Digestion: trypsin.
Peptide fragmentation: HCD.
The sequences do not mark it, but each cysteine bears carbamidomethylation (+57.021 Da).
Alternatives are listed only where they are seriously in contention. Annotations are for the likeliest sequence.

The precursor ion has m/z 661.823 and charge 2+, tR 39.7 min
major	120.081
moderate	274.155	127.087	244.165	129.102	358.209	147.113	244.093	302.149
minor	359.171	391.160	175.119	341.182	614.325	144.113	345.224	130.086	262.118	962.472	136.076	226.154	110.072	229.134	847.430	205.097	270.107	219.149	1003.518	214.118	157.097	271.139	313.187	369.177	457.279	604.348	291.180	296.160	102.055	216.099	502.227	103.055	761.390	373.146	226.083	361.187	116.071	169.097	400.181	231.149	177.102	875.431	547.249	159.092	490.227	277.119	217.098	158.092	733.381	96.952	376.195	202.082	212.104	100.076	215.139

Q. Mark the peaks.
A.
- 175.119: y1 +R
- 345.224: y3 +VA
- 614.325: y6 +PGD
- 761.390: y7 +F
- 875.431: y8 +N
- 962.472: y9 +S
- 262.118: b3 +GGF
- 361.187: b4 +V
- 158.092: y1-17
- 270.107: int PGD
- 302.149: int FPG
- 359.171: int NFP
- 369.177: int PGDV
- 120.081: immonium F

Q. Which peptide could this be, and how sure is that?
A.
  GGFVSNFPGDVAR (0.90)

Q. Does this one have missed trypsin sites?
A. Missed sites: 0.